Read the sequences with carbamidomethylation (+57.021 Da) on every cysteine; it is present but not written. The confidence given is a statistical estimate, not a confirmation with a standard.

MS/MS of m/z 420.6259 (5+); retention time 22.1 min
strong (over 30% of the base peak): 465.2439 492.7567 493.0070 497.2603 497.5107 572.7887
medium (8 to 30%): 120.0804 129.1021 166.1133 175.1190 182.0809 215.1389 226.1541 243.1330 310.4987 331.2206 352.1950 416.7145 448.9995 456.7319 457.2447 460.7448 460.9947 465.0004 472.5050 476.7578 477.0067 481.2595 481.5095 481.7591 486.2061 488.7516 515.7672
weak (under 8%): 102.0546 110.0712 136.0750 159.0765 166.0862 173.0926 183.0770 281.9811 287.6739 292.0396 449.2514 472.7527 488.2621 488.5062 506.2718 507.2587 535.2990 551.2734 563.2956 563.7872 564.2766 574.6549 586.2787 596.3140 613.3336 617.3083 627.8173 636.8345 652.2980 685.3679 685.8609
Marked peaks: y(1) = 175.1190; y(2) = 331.2206; y(2) 2+ = 166.1133; y(4) 2+ = 287.6739; y(5) 2+ = 352.1950; y(6) 2+ = 416.7145; y(7) 2+ = 465.2439; y(7) 3+ = 310.4987; y(8) 2+ = 515.7672; y(9) 2+ = 572.7887; y(10) 2+ = 636.8345; y(11) 2+ = 685.3679; y(11) 3+ = 457.2447; b(2) = 243.1330; b(5) = 617.3083; b(9) 2+ = 535.2990; y(7)-NH3 2+ = 456.7319; y(8)-NH3 2+ = 507.2587; y(9)-H2O 2+ = 563.7872; y(9)-NH3 2+ = 564.2766; a(2) = 215.1389; internal AM[+15.9949]RL = 488.2621; immonium E = 102.0546
Proposed peptide: LEAM[+15.9949]RLPKNTPEEKDRR (very strong)
PTMs: oxidation on M4; Molecular formula: C87H151N29O29S; Monoisotopic mass: 2098.0953 Da; Precursor error: -1.0 ppm; Matched intensity: 41%; Backbone bonds with an ion: 12 of 16; From protein: Formimidoyltransferase-cyclodeaminase (FTCD, O95954); Location: 420-436; Neutral mass: 2098.093 Da; Order not shown by the fragments: L1-E2, A3-R5, K14-D15

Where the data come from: The sample material stems from Homo sapiens. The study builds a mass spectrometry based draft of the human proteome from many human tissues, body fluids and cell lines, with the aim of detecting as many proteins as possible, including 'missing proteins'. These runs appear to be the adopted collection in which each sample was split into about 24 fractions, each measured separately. The method of fragmentation was HCD.